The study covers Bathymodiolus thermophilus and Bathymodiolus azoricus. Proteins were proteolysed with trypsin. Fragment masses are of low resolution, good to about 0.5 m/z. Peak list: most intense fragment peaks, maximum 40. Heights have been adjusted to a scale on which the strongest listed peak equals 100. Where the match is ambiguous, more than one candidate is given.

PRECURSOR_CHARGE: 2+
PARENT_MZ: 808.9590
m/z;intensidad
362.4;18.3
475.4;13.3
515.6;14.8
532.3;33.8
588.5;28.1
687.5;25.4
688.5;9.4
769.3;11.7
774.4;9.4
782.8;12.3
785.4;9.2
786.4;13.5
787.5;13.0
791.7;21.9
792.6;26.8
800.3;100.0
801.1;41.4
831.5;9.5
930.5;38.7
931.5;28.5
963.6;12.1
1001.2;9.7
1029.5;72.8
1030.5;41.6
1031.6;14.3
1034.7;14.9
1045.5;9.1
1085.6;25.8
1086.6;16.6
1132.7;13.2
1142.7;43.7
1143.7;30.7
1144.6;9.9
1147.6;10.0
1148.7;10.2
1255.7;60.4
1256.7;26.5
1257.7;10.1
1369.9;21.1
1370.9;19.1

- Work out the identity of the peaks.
  362.4 is y3 +NTK, 475.4 is y4 +L, 588.5 is y5 +L, 687.5 is y6 +V, 786.4 is y7 +V, 1085.6 is y10 +NNA, 532.3 is b4, 831.5 is b7 +NNA, 930.5 is b8 +V, 1029.5 is b9 +V, 1142.7 is b10 +L, 1255.7 is b11 +L, 1369.9 is b12 +N, 515.6 is b9^2 or b4-NH3, 800.3 is parent-H2O^2, 688.5 is y6 13C, 931.5 is b8 13C, 1030.5 is b9 13C, 1086.6 is y10 13C, 1143.7 is b10 13C, 1256.7 is b11 13C, 1370.9 is b12 13C

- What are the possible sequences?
  IRFDNNAVVLLNTK (near certain)